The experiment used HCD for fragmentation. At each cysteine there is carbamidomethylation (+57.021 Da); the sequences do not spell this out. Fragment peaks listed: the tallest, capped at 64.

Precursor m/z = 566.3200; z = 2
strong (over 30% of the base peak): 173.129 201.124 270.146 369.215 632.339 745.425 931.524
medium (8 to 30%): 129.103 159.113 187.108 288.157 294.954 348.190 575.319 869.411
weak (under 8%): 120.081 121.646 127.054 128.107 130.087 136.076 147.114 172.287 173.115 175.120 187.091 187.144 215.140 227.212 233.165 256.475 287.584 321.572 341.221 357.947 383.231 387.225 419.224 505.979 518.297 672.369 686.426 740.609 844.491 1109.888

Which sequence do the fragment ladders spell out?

A neutral mass of 1130.625 Da follows from the precursor at m/z 566.3200 with charge 2+.

y ladder (C-terminus first), start = water + proton (19.018):
y1 147.114: +128.096 = K
y 348.190: +201.076 = possibly N + S (order not shown)
y 419.224: +71.034 = A
y 518.297: +99.073 = V
y 575.319: +57.022 = G
y 632.339: +57.020 = G
y 745.425: +113.086 = L/I
y 844.491: +99.066 = V
y 931.524: +87.033 = S
Going from the last y ion to the whole peptide (MH+): 200.11 = possibly L/I + S, or T + V (order not shown)

b series read N-terminus first; origin at a proton (1.007):
b2 201.124: +200.117 = possibly L/I + S, or T + V (order not shown)
b3 288.157: +87.033 = S
b4 387.225: +99.068 = V

Partial sequence: {200.117}SVLGGVA{201.076}K. Each L may be isoleucine.

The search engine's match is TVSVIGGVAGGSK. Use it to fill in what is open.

- TV: calculated 200.116, observed 200.117
- GGS: calculated 201.075, observed 201.076
Calculated mass 1130.630 Da; observed 1130.625 Da.

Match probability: 90%
Labelled peaks: 173.129 is a2, 632.339 is y8, 931.524 is y11, 745.425 is y9, 201.124 is b2, 369.215 is b4-18, 270.146 is b3-18, 187.108 is VS internal, 129.103 is y1-18, 575.319 is y7, 288.157 is b3, 348.190 is y4, 159.113 is VS-28 internal, 419.224 is y5, 387.225 is b4, 844.491 is y10, 518.297 is y6, 147.114 is y1, 130.087 is y1-17